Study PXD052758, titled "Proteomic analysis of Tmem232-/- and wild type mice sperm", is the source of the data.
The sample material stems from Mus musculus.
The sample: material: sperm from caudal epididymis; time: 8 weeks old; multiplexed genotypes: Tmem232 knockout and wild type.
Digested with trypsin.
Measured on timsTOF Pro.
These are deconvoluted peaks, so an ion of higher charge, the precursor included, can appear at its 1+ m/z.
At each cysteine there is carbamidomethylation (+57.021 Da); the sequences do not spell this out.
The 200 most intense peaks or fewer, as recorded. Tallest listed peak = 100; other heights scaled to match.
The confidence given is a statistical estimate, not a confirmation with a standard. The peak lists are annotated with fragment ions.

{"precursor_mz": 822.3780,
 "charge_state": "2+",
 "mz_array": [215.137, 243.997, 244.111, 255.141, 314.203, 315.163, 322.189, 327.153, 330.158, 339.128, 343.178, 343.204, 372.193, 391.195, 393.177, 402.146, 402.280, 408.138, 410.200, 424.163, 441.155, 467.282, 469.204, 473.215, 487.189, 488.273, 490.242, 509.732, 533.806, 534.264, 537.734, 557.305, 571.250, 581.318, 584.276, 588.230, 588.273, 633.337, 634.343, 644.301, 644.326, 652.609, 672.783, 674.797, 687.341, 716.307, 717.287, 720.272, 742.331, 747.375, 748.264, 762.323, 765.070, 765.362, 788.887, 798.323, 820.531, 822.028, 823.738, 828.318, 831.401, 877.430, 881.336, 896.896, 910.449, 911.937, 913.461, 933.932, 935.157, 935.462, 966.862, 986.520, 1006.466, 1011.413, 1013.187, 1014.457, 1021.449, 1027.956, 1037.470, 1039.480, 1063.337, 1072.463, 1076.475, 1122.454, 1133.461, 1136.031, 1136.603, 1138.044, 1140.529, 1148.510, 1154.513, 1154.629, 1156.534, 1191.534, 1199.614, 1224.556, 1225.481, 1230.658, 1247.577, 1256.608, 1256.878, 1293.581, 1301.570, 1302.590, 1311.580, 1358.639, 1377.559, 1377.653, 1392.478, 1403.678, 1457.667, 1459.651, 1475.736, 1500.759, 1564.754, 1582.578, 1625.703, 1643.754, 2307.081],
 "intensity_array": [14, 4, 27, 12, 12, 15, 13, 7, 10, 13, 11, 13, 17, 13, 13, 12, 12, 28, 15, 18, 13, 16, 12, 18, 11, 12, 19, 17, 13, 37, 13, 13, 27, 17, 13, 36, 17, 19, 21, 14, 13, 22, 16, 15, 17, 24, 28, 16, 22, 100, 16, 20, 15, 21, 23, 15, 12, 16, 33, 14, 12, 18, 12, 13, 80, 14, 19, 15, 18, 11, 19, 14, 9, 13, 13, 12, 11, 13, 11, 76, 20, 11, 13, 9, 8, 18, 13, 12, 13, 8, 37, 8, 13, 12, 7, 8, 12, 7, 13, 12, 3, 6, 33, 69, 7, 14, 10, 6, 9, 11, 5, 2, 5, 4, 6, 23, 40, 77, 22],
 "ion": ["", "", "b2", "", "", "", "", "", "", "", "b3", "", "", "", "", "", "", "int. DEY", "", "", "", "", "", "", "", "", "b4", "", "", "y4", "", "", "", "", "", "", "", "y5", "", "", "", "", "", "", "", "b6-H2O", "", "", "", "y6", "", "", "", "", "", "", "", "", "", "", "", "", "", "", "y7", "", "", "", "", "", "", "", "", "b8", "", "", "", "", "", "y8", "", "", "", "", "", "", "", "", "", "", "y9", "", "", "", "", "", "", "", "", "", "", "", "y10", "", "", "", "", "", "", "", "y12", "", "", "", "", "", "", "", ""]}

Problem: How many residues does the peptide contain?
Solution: Its length is 13 residues.

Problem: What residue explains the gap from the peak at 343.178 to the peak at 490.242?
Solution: Delta = 147.064; match: phenylalanine (F) (residue mass 147.068).

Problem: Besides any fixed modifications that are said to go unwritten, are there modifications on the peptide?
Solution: No, none.

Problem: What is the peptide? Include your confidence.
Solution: WGVFDEYNVDRPF [99%]

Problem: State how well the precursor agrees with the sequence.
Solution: Calculated m/z 822.3781 implies an error of -0.1 ppm.